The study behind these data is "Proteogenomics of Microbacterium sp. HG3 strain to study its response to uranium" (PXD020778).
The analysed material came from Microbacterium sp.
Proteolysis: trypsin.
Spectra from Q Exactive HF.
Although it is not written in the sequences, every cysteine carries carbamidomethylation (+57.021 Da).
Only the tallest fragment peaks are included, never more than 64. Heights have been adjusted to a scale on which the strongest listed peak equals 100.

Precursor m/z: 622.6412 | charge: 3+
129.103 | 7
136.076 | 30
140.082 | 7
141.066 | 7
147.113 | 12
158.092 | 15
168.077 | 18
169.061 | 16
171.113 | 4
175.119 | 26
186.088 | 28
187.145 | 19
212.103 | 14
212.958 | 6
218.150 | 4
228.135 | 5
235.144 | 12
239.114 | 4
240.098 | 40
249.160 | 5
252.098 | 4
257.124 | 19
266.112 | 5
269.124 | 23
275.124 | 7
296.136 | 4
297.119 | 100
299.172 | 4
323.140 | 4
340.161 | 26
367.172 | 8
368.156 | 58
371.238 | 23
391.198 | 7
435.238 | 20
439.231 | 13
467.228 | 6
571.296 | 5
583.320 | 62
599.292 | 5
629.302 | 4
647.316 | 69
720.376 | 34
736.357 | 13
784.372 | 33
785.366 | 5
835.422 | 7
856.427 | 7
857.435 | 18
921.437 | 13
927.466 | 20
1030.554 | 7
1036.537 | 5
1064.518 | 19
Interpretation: QGAGAVYLNAHHPDIM[+15.9949]R
Confidence: fairly high, 90%
Chemical formula: C80H124N26O24S; Mass error: +0.8 ppm; Explained intensity: 77%; Residues the ladder does not order: Q1-G2, G4-Y7, L8-A10, H12-D14, I15-M16
Marked peaks: Y immonium (136.076), a2 (158.092), b2-H2O (168.077), b2-NH3 (169.061), int. AV (171.113), y1 (175.119), b2 (186.088), int. LN (228.135), b3-H2O (239.114), b3-NH3 (240.098), b3 (257.124), int. HH (275.124), b4-H2O (296.136), b4-NH3 (297.119), int. LNA (299.172), b5-H2O (367.172), b5-NH3 (368.156), y3-CH4SO (371.238), int. YLN (391.198), y3 (435.238), b6-NH3 (467.228), y5-CH4SO (583.320), b7-H2O (629.302), b7 (647.316), y6-CH4SO (720.376), y6 (784.372), b9-H2O (856.427), y7-CH4SO (857.435), y7 (921.437), b10-H2O (927.466), b11-H2O (1064.518)